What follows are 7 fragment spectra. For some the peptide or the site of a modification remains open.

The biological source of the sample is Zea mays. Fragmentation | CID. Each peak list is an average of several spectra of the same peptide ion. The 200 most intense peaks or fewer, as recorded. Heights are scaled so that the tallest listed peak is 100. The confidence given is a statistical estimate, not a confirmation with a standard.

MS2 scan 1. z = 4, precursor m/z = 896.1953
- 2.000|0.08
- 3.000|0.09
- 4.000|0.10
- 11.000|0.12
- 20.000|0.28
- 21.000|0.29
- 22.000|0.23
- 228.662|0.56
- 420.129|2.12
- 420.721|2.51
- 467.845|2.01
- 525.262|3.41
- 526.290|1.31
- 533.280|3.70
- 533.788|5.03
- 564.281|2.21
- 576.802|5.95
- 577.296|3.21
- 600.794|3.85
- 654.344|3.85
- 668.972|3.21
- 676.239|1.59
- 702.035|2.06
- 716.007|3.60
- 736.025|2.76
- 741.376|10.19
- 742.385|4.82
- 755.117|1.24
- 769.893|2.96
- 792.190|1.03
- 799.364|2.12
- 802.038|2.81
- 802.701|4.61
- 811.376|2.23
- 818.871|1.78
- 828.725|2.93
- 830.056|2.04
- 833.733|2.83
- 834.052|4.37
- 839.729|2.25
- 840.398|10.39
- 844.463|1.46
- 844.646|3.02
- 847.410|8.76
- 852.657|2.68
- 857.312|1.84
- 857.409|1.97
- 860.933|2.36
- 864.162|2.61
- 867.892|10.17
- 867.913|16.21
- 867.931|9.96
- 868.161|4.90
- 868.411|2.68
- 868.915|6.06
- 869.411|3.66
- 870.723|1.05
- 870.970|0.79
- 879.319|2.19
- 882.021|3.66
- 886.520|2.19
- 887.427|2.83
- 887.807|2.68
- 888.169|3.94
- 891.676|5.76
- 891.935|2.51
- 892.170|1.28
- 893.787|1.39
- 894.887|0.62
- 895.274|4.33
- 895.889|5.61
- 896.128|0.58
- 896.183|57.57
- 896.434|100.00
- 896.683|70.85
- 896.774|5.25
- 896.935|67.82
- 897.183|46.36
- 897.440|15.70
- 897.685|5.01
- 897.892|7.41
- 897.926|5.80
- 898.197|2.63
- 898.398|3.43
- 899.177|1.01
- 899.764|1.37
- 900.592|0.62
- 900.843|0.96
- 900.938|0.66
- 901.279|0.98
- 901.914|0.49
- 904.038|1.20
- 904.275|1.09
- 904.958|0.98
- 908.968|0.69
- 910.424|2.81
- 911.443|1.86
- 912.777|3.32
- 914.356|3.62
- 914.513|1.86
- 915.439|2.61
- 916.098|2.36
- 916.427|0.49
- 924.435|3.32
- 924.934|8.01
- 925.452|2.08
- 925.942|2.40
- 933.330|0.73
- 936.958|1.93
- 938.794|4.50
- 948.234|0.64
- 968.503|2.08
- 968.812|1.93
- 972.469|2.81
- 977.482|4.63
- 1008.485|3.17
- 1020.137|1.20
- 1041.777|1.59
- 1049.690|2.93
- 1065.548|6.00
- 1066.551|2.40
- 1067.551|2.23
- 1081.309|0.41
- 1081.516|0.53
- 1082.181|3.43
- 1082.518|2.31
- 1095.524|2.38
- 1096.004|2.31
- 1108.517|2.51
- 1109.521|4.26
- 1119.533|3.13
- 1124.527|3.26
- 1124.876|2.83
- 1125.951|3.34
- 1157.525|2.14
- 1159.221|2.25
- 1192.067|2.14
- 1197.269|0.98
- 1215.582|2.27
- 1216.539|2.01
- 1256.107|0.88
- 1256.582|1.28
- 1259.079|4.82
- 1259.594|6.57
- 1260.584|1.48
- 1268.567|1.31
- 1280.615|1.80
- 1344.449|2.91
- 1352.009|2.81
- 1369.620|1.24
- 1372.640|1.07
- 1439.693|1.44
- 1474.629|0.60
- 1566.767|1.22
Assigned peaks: 526.290 [y5]; 654.344 [y6]; 741.376 [y7]; 420.721 [y8^2]; 968.503 [y9]; 1065.548 [y10]; 533.280 [y10^2]; 576.802 [y11^2]; 1280.615 [y12]; 1566.767 [y15]; 867.931 [y17^2]; 1192.067 [y23^2]; 1256.107 [y24^2]; 912.777 [y26^3]; 1020.137 [y29^3]; 1124.527 [y32^3]; 867.913 [y33^4]; 924.435 [b17^2]; 1008.485 [b19^2]; 1215.582 [b23^2]; 1259.079 [b24^2]; 839.729 [b24^3]; 564.281 [b6-NH3]; 925.452 [b9-H2O]; 1268.567 [b12-H2O]; 847.410 [b16-NH3^2]; 915.439 [b17-H2O^2]; 891.676 [parent-H2O^4]; 891.935 [parent-NH3^4]; 896.183 [parent^4]; 577.296 [y11^2 13C]; 742.385 [y7 13C]; 868.161 [y33^4 13C]; 868.411 [y33^4 13C2]; 892.170 [parent-NH3^4 13C]; 896.434 [parent^4 13C]; 896.683 [parent^4 13C2]; 896.935 [parent^4 13C3]; 1066.551 [y10 13C]; 1067.551 [y10 13C2]; 1124.876 [y32^3 13C]; 1259.594 [b24^2 13C]
Candidates: {"IPQGQGQHPQQSLSSHHPAQASQSPQVSQPQGPK": "high, 90%"}
Theoretical neutral mass: 3580.7520 Da
Matched intensity: 57%

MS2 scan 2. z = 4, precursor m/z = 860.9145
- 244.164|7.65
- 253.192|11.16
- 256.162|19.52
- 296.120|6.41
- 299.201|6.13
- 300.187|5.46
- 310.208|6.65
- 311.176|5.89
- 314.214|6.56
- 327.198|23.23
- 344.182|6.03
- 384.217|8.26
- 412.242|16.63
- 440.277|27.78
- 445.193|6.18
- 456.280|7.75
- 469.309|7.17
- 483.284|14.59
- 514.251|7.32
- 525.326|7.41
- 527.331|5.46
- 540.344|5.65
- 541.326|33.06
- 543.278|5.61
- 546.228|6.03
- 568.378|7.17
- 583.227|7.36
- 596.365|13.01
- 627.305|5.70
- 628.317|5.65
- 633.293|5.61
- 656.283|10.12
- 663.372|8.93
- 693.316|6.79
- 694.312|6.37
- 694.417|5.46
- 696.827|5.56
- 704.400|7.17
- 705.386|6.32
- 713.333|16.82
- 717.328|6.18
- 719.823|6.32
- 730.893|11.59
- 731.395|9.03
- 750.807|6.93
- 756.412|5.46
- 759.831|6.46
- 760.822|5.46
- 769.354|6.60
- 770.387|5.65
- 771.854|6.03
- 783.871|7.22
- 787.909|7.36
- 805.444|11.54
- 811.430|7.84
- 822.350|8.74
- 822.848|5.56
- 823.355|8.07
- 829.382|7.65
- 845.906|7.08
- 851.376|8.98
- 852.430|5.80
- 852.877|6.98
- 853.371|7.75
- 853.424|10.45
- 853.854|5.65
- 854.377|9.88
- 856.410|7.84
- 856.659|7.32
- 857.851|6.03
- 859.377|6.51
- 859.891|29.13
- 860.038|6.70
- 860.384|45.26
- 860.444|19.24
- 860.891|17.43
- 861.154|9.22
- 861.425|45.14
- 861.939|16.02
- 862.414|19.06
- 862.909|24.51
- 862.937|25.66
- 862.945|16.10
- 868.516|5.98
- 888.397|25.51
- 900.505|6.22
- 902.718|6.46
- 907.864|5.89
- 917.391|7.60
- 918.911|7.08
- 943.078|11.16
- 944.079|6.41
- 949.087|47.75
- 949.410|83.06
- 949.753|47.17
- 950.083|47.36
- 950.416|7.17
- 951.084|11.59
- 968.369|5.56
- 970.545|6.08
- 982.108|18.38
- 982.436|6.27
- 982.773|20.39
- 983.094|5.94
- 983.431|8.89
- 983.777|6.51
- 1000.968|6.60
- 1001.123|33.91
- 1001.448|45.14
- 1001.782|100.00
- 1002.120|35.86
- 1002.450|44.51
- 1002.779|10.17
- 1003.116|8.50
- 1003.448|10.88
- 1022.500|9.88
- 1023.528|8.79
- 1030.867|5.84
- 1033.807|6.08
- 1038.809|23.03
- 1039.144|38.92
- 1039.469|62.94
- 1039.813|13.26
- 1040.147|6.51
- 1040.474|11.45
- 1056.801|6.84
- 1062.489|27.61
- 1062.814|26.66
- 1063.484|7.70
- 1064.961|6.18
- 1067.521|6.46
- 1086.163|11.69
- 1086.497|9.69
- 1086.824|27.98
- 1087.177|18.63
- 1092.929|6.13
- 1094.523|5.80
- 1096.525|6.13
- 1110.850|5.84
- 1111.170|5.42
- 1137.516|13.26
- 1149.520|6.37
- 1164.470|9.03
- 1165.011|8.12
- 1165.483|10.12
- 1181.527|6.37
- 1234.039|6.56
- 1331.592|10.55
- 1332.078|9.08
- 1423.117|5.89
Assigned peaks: 663.372 [y5]; 805.444 [y7]; 1022.500 [y9]; 1137.516 [y10]; 1164.470 [y20^2]; 822.350 [y21^3]; 1423.117 [y25^2]; 949.087 [y25^3]; 982.108 [y26^3]; 1001.123 [y27^3]; 1038.809 [y28^3]; 1062.489 [y29^3]; 1086.163 [y30^3]; 256.162 [b3]; 327.198 [b4]; 440.277 [b5]; 596.365 [b7]; 299.201 [a4]; 568.378 [a7]; 856.410 [parent-H2O^4]; 856.659 [parent-NH3^4]; 860.891 [parent^4]; 861.154 [parent^4 13C]; 949.410 [y25^3 13C]; 949.753 [y25^3 13C2]; 950.083 [y25^3 13C3]; 982.436 [y26^3 13C]; 982.773 [y26^3 13C2]; 983.094 [y26^3 13C3]; 1001.448 [y27^3 13C]; 1001.782 [y27^3 13C2]; 1002.120 [y27^3 13C3]; 1039.144 [y28^3 13C]; 1039.469 [y28^3 13C2]; 1039.813 [y28^3 13C3]; 1062.814 [y29^3 13C]; 1086.497 [y30^3 13C]; 1086.824 [y30^3 13C2]; 1087.177 [y30^3 13C3]
Candidates: {"LAAALGVPSPVHGSIQETHDC(cam)YN(deam)GC(cam)AAFLLDR": "high, 90%"}
Theoretical neutral mass: 3439.6289 Da
Matched intensity: 47%

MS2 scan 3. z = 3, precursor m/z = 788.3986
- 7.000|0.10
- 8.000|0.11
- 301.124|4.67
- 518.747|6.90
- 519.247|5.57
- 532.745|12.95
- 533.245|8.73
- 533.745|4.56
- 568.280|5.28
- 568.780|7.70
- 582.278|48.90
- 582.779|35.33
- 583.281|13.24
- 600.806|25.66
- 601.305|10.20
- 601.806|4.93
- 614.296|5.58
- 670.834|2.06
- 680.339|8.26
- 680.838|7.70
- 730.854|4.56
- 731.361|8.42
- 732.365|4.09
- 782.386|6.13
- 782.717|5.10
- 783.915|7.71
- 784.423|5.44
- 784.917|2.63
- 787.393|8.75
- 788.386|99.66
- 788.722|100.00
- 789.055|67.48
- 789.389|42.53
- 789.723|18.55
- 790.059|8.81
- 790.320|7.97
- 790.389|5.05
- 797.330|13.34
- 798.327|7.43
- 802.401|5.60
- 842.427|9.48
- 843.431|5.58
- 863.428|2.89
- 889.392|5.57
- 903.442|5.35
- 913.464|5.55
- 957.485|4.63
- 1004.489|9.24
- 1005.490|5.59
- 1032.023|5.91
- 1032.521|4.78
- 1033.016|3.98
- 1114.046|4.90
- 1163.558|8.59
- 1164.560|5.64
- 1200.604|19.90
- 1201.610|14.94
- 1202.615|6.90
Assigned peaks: 731.361 [y6]; 802.401 [y7]; 903.442 [y8]; 1004.489 [y9]; 1200.604 [y11]; 600.806 [y11^2]; 783.915 [y15^2]; 1032.023 [y19^2]; 301.124 [b2]; 797.330 [b6]; 532.745 [b9^2]; 1163.558 [b10]; 582.278 [b10^2]; 680.339 [b12^2]; 730.854 [b13^2]; 782.386 [parent-H2O^3]; 788.386 [parent^3]; 533.245 [b9^2 13C]; 533.745 [b9^2 13C2]; 582.779 [b10^2 13C]; 583.281 [b10^2 13C2]; 601.305 [y11^2 13C]; 601.806 [y11^2 13C2]; 680.838 [b12^2 13C]; 732.365 [y6 13C]; 782.717 [parent-H2O^3 13C]; 784.423 [y15^2 13C]; 784.917 [y15^2 13C2]; 788.722 [parent^3 13C]; 789.055 [parent^3 13C2]; 789.389 [parent^3 13C3]; 798.327 [b6 13C]; 1005.490 [y9 13C]; 1032.521 [y19^2 13C]; 1033.016 [y19^2 13C2]; 1164.560 [b10 13C]; 1201.610 [y11 13C]; 1202.615 [y11 13C2]
Candidates: {"HYLMDHPGLVPVTTAQGEELR": "high, 90%"}
Theoretical neutral mass: 2362.1740 Da
Matched intensity: 84%

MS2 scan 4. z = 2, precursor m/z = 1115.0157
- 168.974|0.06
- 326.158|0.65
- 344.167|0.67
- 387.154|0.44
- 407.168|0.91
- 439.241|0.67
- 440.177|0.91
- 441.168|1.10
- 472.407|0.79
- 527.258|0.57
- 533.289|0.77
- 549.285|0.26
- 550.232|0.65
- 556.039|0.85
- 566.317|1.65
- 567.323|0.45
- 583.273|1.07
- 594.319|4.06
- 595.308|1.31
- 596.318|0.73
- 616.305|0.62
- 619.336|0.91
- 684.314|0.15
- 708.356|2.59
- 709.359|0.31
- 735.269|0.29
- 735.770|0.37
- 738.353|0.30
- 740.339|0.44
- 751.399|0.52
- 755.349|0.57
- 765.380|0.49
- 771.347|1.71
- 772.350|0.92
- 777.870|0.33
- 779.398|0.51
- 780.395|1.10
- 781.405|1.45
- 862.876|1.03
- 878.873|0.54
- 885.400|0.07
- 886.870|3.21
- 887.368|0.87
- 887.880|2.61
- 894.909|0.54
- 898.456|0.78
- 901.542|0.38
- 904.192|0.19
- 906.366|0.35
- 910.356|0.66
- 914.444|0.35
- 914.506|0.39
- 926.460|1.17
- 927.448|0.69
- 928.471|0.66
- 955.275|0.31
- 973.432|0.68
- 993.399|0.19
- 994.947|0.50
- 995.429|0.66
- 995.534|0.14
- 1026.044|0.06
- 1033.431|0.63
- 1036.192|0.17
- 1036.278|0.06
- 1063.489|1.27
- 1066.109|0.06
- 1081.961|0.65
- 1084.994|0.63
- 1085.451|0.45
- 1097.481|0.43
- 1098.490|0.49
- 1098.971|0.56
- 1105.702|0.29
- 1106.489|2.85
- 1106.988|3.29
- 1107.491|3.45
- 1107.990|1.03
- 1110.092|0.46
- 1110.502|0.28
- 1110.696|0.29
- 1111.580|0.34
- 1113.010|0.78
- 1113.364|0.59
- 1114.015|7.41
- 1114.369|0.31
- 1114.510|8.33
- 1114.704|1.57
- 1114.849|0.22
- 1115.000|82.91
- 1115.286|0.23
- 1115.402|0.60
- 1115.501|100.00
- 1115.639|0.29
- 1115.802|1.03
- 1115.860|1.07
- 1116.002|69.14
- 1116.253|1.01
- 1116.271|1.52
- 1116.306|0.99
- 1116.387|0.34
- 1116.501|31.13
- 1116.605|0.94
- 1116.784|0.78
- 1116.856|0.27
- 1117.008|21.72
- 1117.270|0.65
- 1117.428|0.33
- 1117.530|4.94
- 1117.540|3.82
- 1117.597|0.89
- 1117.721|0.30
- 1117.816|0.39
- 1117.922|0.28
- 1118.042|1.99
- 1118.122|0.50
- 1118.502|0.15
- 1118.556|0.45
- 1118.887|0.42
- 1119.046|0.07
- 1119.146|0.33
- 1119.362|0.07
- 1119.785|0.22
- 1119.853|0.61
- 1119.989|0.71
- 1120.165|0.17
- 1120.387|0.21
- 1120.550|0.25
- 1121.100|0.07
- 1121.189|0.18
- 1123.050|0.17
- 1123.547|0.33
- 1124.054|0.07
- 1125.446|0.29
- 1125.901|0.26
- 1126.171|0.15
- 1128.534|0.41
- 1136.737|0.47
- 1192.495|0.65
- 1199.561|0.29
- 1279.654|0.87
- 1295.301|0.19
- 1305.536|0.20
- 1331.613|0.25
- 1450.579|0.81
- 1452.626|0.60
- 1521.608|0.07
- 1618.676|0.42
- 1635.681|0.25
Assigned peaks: 583.273 [y5]; 684.314 [y6]; 771.347 [y7]; 1450.579 [y13]; 1635.681 [y15]; 886.870 [y16^2]; 594.319 [b5]; 708.356 [b6]; 779.398 [b7]; 926.460 [b8]; 1085.451 [y10-NH3]; 1618.676 [y15-NH3]; 439.241 [b4-H2O]; 1110.502 [b10-NH3]; 566.317 [a5]; 751.399 [a7]; 898.456 [a8]; 1106.489 [parent-NH3^2]; 1115.000 [parent^2]; 567.323 [a5 13C]; 709.359 [b6 13C]; 772.350 [y7 13C]; 887.368 [y16^2 13C]; 927.448 [b8 13C]; 1106.988 [parent-NH3^2 13C]; 1107.491 [parent-NH3^2 13C2]; 1107.990 [parent-NH3^2 13C3]; 1115.501 [parent^2 13C]
Candidates: {"IETLHNAFNSAMESTGYTSR": "high, 90%"}
Theoretical neutral mass: 2228.0168 Da
Matched intensity: 51%

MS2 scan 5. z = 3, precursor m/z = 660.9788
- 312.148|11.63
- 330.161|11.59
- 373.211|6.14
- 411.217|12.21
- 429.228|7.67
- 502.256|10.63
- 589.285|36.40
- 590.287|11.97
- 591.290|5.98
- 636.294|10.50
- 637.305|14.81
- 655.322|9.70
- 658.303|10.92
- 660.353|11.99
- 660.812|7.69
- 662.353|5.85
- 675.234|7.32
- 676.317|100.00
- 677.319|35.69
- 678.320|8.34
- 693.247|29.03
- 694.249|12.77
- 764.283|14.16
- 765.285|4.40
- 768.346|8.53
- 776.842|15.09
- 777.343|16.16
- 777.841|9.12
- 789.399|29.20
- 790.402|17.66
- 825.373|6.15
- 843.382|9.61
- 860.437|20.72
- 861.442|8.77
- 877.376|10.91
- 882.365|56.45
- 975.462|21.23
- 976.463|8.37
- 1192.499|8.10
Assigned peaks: 373.211 [y3]; 502.256 [y4]; 589.285 [y5]; 676.317 [y6]; 789.399 [y7]; 860.437 [y8]; 975.462 [y9]; 776.842 [y14^2]; 330.161 [b3]; 429.228 [b4]; 655.322 [b6]; 843.382 [b8]; 1192.499 [b11]; 658.303 [y6-H2O]; 312.148 [b3-H2O]; 411.217 [b4-H2O]; 637.305 [b6-H2O]; 768.346 [b7-H2O]; 825.373 [b8-H2O]; 693.247 [int. PEMGYD]; 590.287 [y5 13C]; 591.290 [y5 13C2]; 677.319 [y6 13C]; 678.320 [y6 13C2]; 694.249 [int. PEMGYD 13C]; 777.343 [y14^2 13C]; 777.841 [y14^2 13C2]; 790.402 [y7 13C]; 861.442 [y8 13C]; 976.463 [y9 13C]
Candidates: {"LESVPEMGYDALSSETPR": "very high, 99%"}
Theoretical neutral mass: 1979.9146 Da
Matched intensity: 80%

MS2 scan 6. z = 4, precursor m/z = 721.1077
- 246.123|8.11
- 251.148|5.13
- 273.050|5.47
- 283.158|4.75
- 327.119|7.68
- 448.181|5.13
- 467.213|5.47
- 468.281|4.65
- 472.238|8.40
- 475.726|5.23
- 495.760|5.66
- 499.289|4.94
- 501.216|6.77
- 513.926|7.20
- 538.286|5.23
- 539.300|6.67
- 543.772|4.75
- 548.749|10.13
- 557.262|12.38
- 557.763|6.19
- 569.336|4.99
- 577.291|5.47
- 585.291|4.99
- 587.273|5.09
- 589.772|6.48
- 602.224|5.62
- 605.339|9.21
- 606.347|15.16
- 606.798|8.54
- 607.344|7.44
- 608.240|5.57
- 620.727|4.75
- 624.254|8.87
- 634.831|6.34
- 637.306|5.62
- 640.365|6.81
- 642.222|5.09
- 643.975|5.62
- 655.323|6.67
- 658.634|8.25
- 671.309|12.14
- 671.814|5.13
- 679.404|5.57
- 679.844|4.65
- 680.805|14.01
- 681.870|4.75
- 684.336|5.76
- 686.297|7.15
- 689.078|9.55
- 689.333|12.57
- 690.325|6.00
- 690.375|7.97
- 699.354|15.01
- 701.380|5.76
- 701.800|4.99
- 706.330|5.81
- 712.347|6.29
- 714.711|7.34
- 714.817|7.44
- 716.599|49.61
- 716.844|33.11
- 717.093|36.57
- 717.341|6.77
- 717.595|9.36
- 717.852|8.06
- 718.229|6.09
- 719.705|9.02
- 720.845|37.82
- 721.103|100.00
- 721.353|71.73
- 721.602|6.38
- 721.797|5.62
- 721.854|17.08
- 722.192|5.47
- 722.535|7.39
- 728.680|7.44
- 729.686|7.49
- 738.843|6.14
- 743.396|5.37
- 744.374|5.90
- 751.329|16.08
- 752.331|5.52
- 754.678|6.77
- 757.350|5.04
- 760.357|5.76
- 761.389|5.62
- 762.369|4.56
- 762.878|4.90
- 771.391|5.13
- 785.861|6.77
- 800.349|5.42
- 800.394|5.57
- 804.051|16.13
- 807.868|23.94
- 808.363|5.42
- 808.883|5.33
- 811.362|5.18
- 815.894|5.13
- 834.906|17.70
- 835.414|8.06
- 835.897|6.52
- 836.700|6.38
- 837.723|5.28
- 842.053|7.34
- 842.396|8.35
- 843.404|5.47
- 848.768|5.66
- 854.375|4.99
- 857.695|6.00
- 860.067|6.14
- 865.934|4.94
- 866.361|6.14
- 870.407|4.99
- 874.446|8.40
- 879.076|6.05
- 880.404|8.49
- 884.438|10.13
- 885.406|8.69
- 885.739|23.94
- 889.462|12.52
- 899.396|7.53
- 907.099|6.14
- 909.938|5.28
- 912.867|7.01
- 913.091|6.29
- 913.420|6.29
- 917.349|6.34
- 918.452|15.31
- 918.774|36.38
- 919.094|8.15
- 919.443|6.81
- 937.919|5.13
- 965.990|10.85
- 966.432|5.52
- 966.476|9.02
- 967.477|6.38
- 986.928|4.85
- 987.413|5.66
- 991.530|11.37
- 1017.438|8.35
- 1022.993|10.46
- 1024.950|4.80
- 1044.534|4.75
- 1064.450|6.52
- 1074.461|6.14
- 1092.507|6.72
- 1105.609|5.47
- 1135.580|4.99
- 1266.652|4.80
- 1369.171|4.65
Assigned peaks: 468.281 [y4]; 605.339 [y5]; 889.462 [y7]; 495.760 [y8^2]; 577.291 [y9^2]; 1266.652 [y10]; 690.375 [y11^2]; 513.926 [y12^3]; 834.906 [y13^2]; 884.438 [y14^2]; 804.051 [y19^3]; 885.406 [y21^3]; 689.078 [y22^4]; 472.238 [b4]; 699.354 [b6]; 1135.580 [y9-H2O]; 681.870 [y11-NH3^2]; 761.389 [y12-H2O^2]; 467.213 [b8-H2O^2]; 548.749 [b9-H2O^2]; 937.919 [b15-NH3^2]; 716.599 [parent-H2O^4]; 716.844 [parent-NH3^4]; 721.103 [parent^4]; 689.333 [y22^4 13C]; 717.093 [parent-NH3^4 13C]; 717.341 [parent-NH3^4 13C2]; 717.595 [parent-NH3^4 13C3]; 721.353 [parent^4 13C]; 721.602 [parent^4 13C2]; 721.854 [parent^4 13C3]; 835.414 [y13^2 13C]; 885.739 [y21^3 13C]
Candidates: {"KVEDINHN(deam)YVEC(cam)LLYTFHHLAHK": "low, 60%", "KVEDIN(deam)HNYVEC(cam)LLYTFHHLAHK": "very low, 35%"}
These differ only in where the modification sits.

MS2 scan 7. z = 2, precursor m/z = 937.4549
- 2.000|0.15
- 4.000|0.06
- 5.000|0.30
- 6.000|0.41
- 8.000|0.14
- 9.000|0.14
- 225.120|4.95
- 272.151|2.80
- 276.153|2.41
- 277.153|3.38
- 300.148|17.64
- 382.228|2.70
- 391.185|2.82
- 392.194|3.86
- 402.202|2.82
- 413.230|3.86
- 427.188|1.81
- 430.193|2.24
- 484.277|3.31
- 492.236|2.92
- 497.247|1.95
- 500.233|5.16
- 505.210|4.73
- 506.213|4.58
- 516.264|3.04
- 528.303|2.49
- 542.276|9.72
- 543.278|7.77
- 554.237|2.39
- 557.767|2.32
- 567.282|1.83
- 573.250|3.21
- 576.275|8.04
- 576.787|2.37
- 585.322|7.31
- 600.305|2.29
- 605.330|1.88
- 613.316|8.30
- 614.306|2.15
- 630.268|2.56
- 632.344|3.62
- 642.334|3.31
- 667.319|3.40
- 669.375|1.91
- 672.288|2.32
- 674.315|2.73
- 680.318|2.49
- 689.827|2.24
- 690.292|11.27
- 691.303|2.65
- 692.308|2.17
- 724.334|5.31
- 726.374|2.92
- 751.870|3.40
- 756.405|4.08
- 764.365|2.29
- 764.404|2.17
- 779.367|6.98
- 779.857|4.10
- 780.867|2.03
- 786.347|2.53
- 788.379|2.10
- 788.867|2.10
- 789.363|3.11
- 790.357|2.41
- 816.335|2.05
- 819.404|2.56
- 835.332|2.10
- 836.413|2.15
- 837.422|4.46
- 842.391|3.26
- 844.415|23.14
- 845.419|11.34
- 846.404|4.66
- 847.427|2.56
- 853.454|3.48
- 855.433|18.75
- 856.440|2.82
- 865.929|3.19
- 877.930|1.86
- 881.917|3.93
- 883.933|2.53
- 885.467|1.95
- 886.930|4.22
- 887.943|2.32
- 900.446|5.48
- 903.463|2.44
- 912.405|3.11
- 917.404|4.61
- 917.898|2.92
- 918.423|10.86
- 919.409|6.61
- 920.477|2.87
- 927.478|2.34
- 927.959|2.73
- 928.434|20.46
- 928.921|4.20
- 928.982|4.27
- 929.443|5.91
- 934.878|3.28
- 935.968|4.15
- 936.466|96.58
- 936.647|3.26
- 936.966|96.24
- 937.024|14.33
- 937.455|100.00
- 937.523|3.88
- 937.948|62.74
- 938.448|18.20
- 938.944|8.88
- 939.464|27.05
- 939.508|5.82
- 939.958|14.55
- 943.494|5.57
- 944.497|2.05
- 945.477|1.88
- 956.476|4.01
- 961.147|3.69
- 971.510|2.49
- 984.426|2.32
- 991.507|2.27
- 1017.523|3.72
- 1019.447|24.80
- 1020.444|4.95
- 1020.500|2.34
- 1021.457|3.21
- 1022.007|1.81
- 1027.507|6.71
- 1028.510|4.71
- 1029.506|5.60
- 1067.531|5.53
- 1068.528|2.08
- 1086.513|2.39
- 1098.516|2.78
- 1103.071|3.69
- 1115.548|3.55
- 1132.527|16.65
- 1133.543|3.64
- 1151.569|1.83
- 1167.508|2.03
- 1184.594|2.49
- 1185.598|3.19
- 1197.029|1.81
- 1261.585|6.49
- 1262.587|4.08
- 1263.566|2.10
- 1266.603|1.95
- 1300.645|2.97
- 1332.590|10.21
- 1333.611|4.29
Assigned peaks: 276.153 [y2]; 391.185 [y3]; 505.210 [y4]; 576.275 [y5]; 690.292 [y6]; 789.363 [y7]; 918.423 [y8]; 1019.447 [y9]; 1132.527 [y10]; 1261.585 [y11]; 1332.590 [y12]; 300.148 [b3]; 413.230 [b4]; 542.276 [b5]; 613.316 [b6]; 855.433 [b8]; 956.476 [b9]; 1184.594 [b11]; 672.288 [y6-H2O]; 1115.548 [y10-NH3]; 557.767 [y10-H2O^2]; 779.367 [y14-NH3^2]; 724.334 [b7-H2O]; 837.422 [b8-H2O]; 1067.531 [b10-H2O]; 272.151 [a3]; 585.322 [a6]; 928.434 [parent-H2O^2]; 928.921 [parent-NH3^2]; 691.303 [y6 13C]; 692.308 [y6 13C2]; 779.857 [y14-NH3^2 13C]; 790.357 [y7 13C]; 856.440 [b8 13C]; 1020.444 [y9 13C]; 1021.457 [y9 13C2]; 1068.528 [b10-H2O 13C]; 1133.543 [y10 13C]; 1185.598 [b11 13C]; 1262.587 [y11 13C]; 1333.611 [y12 13C]
Candidates: {"LGELEAELTEVNANN(deam)EK": "moderate, 80%", "LGELEAELTEVNAN(deam)NEK": "very low, 20%"}
These differ only in where the modification sits.